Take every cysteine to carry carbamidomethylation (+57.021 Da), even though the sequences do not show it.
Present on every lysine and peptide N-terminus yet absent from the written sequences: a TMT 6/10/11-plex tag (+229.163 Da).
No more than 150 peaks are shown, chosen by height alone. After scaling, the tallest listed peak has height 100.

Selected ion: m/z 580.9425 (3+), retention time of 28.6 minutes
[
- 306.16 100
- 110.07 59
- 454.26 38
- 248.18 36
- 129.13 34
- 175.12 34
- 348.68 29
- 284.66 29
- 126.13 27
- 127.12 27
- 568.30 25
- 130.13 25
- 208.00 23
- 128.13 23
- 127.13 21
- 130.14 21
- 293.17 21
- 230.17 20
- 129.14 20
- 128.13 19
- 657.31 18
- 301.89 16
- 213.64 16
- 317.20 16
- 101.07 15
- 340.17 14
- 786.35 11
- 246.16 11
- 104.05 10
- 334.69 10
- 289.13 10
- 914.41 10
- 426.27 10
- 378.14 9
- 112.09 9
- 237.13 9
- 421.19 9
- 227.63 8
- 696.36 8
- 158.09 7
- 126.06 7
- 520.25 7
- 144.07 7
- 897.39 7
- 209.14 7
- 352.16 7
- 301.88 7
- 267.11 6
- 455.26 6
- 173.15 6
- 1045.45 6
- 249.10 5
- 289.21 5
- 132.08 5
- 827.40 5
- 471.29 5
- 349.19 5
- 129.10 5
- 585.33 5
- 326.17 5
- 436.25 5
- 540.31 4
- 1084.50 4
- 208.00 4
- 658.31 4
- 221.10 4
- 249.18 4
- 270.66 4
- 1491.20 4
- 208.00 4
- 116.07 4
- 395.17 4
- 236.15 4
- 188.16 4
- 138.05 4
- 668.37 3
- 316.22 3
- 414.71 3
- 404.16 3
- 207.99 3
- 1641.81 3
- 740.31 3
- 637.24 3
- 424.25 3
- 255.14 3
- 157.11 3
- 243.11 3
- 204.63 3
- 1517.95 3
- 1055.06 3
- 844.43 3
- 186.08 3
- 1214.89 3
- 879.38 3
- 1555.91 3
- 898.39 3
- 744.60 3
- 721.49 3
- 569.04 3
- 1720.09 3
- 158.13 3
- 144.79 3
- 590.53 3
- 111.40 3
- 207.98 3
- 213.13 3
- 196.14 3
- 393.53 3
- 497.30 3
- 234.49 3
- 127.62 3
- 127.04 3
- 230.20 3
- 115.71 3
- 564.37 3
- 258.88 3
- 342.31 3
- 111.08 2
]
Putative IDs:
* SHNQMQEHVDMR, 99%
Formula: C67[13C]4H114N23[15N]O23S2
Theoretical neutral mass: 1739.8035 Da
Precursor error: +1.3 ppm
Matched intensity: 71%
Backbone bonds with an ion: 11 of 11
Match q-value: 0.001
Source protein: Collagen alpha-1(VI) chain (Col6a1, Q04857)
Position in protein: 665-676
Protein's organism: Mus musculus
Order taken from the database: none
Peak annotations:
* 175.12 = y1
* 306.16 = y2
* 421.19 = y3
* 520.25 = y4
* 657.31 = y5
* 786.35 = y6
* 914.41 = y7
* 1045.45 = y8
* 317.20 = b1
* 454.26 = b2
* 227.63 = b2^2
* 568.30 = b3
* 284.66 = b3^2
* 696.36 = b4
* 348.68 = b4^2
* 827.40 = b5
* 1084.50 = b7
* 157.11 = y1-H2O
* 158.09 = y1-NH3
* 289.13 = y2-NH3
* 404.16 = y3-NH3
* 897.39 = y7-NH3
* 436.25 = b2-H2O
* 340.17 = b4-NH3^2
* 289.21 = a1
* 426.27 = a2
* 540.31 = a3
* 668.37 = a4
* 209.14 = int. HV-CO
* 237.13 = int. HV
* 243.11 = int. NQ
* 249.10 = int. EH-H2O
* 267.11 = int. EH
* 352.16 = int. HVD
* 395.17 = int. QEH
* 101.07 = immonium Q
* 104.05 = immonium M
* 110.07 = immonium H
* 112.09 = immonium R-NH3
* 230.17 = intact tag
* 126.13 = reporter ion
* 127.12 = reporter ion
* 127.13 = reporter ion
* 128.13 = reporter ion
* 128.13 = reporter ion
* 129.13 = reporter ion
* 129.14 = reporter ion
* 130.13 = reporter ion
* 130.14 = reporter ion
* 111.08 = immonium H iso1
* 349.19 = b4^2 iso1
* 455.26 = b2 iso1
* 658.31 = y5 iso1
* 898.39 = y7-NH3 iso1

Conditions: Taxonomy: Mus musculus. Hearts lysed with or without subcellular fractionation, reduced (TCEP), alkylated (CAM), methanol/chloroform precipitated, trypsin digested, TMT 10-plex labelled (adult) or label-free (e9.5), StageTip or high-pH reversed-phase fractionated into 10 fractions, LC-MS/MS on Q Exactive HF. Experimental condition: material: heart; mixed conditions: sexes and strains or genotypes in one TMT set; fraction: 3. Enzyme: trypsin. Mass spectrometer Q Exactive HF, fragmentation HCD.